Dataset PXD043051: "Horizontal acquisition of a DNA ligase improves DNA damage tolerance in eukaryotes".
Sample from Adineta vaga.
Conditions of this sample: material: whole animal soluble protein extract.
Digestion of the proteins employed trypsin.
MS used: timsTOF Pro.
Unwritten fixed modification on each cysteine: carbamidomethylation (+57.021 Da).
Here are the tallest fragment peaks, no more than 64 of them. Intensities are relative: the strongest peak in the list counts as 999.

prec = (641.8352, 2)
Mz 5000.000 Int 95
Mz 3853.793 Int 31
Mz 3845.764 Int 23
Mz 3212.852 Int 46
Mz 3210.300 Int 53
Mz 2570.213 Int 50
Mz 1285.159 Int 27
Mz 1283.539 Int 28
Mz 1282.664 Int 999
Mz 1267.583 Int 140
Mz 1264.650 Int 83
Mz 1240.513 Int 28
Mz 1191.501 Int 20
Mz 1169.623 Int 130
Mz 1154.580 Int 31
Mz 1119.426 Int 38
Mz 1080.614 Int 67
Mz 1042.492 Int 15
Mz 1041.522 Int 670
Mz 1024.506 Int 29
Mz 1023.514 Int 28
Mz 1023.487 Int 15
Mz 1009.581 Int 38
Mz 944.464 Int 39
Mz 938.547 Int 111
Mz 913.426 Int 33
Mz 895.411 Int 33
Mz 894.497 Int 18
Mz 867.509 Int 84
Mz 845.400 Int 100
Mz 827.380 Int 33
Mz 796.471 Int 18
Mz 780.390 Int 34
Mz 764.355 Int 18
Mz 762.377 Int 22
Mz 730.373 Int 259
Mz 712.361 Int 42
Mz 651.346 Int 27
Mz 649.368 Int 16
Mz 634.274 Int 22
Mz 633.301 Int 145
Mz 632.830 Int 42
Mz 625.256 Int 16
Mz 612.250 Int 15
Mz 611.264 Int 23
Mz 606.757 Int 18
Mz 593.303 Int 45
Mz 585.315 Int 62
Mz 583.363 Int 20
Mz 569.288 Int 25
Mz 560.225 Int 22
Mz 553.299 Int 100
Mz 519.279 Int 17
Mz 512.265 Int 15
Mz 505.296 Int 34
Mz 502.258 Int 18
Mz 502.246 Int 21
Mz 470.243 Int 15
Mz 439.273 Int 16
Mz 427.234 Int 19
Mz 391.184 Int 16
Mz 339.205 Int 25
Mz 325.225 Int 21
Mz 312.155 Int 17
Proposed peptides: {"[Acetyl]-AKPVDPNKEDK": "99%"}
PTMs: acetylation on the N-terminus
Elemental formula: C55H91N15O20
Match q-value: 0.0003
Observed mass: 1281.656 Da
Labelled peaks:
m/z 1282.664: precursor
m/z 1041.522: y9
m/z 730.373: y6
m/z 1169.623: y10
m/z 553.299: b5
m/z 845.400: y7
m/z 585.315: y10++
m/z 712.361: y6-H2O
m/z 632.830: precursor-H2O++
m/z 944.464: y8
m/z 827.380: y7-H2O
m/z 1024.506: y9-NH3
m/z 1023.514: y9-H2O
m/z 651.346: PVDPNK internal
m/z 339.205: b3
m/z 325.225: KPV internal
m/z 502.246: y4-NH3
m/z 502.258: b9-H2O++
m/z 312.155: PVD internal
m/z 519.279: y4
m/z 391.184: y3
m/z 512.265: y9-H2O++